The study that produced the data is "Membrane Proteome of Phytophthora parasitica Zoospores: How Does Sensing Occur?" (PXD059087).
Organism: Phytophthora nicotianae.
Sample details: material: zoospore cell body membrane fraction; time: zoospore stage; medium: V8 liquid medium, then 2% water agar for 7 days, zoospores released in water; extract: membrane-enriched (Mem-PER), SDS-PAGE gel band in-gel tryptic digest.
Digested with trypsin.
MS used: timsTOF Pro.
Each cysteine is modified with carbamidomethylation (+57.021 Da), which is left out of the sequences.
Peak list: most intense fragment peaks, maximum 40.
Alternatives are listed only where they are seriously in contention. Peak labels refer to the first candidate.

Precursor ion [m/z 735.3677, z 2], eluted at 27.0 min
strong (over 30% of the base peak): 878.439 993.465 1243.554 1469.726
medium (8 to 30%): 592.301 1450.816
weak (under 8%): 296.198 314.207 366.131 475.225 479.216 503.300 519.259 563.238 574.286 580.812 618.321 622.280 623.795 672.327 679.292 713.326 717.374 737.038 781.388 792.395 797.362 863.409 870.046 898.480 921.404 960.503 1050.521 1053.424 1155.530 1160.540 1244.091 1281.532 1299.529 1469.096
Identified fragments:
y(8): 878.439
p: 1469.726
y(9): 993.465
y(11): 1243.554
b(5): 592.301
y(11)²⁺: 622.280
internal-SYD: 366.131
y(6): 618.321
y(5): 503.300
y(7): 781.388
b(5)-H2O: 574.286
internal-ISYD: 479.216
b(3)-H2O: 296.198
b(3): 314.207
Ranking:
1. LISYDPYDSAVAR (secure, 99%)
Modifications: none
Error: +0.7 ppm
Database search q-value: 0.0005
Residues whose order the peaks leave open: S9-R13